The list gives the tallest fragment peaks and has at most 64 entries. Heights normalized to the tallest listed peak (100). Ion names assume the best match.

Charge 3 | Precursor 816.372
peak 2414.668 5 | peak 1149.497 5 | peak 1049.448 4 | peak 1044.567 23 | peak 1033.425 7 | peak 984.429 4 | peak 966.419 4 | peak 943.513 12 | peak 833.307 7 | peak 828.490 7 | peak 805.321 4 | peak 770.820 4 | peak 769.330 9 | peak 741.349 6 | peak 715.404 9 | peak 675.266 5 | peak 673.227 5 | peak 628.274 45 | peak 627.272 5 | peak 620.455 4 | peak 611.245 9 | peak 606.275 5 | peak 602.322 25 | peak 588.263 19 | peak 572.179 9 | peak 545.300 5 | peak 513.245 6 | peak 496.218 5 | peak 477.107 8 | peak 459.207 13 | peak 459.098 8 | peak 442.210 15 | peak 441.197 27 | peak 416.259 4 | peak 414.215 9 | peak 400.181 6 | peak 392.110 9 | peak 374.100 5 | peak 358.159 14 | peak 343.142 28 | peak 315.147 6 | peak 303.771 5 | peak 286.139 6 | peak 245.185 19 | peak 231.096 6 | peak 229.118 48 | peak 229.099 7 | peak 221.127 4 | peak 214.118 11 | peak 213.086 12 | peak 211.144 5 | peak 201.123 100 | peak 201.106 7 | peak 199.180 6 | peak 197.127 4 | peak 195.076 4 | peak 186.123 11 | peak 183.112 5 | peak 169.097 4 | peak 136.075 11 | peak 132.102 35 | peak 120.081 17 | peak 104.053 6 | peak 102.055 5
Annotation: y1 +I 132.102 | y2 +L 245.185 | b2 +DI 229.118 | b3 +E 358.159 | b4 +T 459.207 | b5 +F 606.275 | b8 +YNT 984.429 | b4-H2O 441.197 | b5-H2O 588.263 | b8-H2O 966.419 | a2 201.123 | internal NV-CO 186.123 | internal PM-CO 201.106 | internal ET-H2O 213.086 | internal NV 214.118 | internal PM 229.099 | internal ET 231.096 | internal VAD 286.139 | internal PMN 343.142 | internal DEM(+15.99)-H2O 374.100 | internal DEM(+15.99) 392.110 | internal NVAD 400.181 | internal PMNV 442.210 | internal PMNVA 513.245 | internal PMNVAD 628.274 | imm. E 102.055 | imm. M 104.053 | imm. F 120.081 | imm. Y 136.075
Ranking:
#1 DIETFYNTTVDEM(+15.99)PMNVADLI - 0.55
#2 DIETFYNTTVDEMPM(+15.99)NVADLI - 0.35
Too few site-determining ions to place the modification firmly.
From protein: RNA helicase (LOC116293930, A0A6P8HNP3)
Position in protein: 392-412
Precursor neutral mass: 2446.094 Da

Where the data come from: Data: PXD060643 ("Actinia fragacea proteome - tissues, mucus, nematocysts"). Source organism: Actinia fragacea. The sample: material: nematocysts; extract: SDT buffer protein extract, trypsin digest. The proteins had been digested by trypsin. Run on Q Exactive HF.